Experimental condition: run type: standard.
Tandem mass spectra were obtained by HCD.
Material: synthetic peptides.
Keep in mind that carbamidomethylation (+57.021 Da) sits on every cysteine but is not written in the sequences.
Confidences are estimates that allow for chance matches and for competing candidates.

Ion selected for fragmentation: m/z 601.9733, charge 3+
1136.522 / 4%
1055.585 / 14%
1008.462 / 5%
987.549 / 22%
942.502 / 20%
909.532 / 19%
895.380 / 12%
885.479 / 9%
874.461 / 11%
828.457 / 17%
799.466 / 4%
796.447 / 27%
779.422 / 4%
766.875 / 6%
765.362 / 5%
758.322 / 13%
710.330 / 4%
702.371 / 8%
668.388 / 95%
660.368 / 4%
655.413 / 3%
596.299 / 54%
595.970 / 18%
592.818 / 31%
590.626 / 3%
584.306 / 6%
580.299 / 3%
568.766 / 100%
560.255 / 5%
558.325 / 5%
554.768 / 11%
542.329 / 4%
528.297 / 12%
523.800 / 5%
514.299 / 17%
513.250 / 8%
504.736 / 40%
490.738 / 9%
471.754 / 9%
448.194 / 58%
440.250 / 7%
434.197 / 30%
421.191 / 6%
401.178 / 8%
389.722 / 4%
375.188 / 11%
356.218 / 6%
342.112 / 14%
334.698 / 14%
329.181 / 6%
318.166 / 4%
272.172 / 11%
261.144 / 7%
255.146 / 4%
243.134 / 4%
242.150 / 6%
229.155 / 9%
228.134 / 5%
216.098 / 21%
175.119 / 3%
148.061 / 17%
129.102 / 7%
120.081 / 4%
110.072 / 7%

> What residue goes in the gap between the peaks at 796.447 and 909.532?
A gap of 113.085 fits leucine or isoleucine (L/I), residue mass 113.084.

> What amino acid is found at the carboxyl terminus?
That is arginine (R).

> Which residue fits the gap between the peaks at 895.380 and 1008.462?
The step is 113.082; leucine or isoleucine (L/I) has residue mass 113.084 and matches it.

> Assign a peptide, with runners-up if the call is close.
1) REDWNGHLQPWIPR - very strong

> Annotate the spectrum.
568.766  b9^2+
668.388  y5
448.194  b7^2+
596.299  parent-17^3+
504.736  b8^2+
796.447  y6
909.532  y7
595.970  parent-18^3+
334.698  y5^2+
758.322  b6
895.380  b7
272.172  y2
401.178  b3
702.371  y11^2+
110.072  immonium H
766.875  b12^2+
242.150  int. LQ
523.800  y8^2+
560.255  b9-17^2+
1008.462  b8
1136.522  b9
779.422  y6-17
255.146  y2-17
710.330  b11^2+
175.119  y1

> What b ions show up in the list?
b3, b6, b7, b8, b9, b11 and b12.